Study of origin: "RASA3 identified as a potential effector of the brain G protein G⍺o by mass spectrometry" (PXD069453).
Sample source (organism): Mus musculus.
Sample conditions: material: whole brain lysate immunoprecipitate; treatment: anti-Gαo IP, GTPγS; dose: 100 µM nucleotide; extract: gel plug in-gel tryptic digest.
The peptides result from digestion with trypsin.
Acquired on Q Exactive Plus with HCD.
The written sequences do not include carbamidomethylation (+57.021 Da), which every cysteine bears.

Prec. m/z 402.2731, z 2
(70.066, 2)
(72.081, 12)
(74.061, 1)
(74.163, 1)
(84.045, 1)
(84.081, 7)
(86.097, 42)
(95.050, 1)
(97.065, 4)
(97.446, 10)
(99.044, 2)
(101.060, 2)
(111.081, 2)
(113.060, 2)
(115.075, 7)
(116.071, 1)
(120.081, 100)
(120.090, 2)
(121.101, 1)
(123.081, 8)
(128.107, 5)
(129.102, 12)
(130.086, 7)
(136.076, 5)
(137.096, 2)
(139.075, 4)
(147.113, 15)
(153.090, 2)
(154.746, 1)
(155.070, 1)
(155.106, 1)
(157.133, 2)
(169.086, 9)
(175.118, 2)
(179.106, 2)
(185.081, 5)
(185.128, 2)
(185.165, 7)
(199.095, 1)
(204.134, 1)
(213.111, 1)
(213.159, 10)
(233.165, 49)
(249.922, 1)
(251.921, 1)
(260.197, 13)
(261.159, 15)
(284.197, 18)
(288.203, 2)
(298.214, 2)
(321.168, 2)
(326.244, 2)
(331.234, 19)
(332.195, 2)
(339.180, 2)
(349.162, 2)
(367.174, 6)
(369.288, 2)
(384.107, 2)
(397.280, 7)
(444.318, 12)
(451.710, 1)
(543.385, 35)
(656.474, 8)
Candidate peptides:
- FLVIALK, high
Intensity explained: 77%; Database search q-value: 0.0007; Precursor neutral mass: 802.532 Da
Explained peaks:
m/z 72.081: imm V
m/z 84.081: imm K-NH3
m/z 86.097: imm L/I
m/z 120.081: imm F
m/z 129.102: y1-H2O+
m/z 130.086: y1-NH3+
m/z 147.113: y1+
m/z 157.133: int(IA-CO)
m/z 185.128: int(IA)
m/z 185.165: int(LV-CO)
m/z 213.159: int(LV)
m/z 233.165: a2+
m/z 260.197: y2+
m/z 261.159: b2+
m/z 284.197: int(VIA)
m/z 298.214: int(IAL)
m/z 326.244: int(LVI)
m/z 331.234: y3+
m/z 397.280: int(LVIA)
m/z 444.318: y4+
m/z 543.385: y5+
m/z 656.474: y6+